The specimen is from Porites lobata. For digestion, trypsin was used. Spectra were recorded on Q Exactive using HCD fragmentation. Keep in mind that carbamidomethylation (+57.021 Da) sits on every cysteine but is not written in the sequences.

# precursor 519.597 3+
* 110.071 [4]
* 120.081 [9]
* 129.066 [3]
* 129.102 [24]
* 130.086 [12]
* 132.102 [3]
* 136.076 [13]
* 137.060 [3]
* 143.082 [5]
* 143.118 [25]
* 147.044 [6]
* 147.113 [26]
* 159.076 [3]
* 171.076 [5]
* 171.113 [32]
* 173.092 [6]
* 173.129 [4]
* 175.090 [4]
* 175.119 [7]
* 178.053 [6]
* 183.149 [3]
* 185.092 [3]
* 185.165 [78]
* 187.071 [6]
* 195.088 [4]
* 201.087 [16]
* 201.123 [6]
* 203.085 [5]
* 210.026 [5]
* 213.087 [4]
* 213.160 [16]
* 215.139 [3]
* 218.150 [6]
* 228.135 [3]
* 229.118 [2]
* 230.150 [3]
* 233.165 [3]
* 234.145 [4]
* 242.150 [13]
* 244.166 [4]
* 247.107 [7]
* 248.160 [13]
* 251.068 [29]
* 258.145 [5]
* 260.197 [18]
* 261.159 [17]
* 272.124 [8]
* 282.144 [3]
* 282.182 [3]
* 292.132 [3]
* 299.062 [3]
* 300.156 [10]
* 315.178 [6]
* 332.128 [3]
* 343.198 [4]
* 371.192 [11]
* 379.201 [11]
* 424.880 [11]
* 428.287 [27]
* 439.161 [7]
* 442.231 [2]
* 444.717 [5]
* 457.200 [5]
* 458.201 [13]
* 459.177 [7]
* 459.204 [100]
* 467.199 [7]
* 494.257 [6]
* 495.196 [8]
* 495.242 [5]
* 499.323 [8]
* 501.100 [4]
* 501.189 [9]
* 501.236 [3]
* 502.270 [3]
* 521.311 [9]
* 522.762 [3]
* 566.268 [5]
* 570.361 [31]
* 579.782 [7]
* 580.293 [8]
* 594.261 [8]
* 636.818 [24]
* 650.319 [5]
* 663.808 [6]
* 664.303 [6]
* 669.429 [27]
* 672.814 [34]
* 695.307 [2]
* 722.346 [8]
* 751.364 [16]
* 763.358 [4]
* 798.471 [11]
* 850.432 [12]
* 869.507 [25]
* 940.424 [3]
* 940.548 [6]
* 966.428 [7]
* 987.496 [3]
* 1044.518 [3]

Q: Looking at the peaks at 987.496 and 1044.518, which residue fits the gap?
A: gap=57.022; residue=glycine (G); residue mass=57.021

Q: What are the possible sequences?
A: LVGENGHVTGVDMTK - 0.99

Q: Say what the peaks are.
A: y1 (147.113), y2 (248.160), y3 (379.201), y6 (650.319), y7 (751.364), y8 (850.432), y9 (987.496), y10 (1044.518), y10++ (522.762), y11++ (579.782), y13++ (672.814), y14++ (722.346), b2 (213.160), y1-H2O (129.102), y1-NH3 (130.086), y2-H2O (230.150), y13-H2O++ (663.808), y13-NH3++ (664.303), a2 (185.165), VTG internal (258.145), GVD internal (272.124), imm. H (110.071)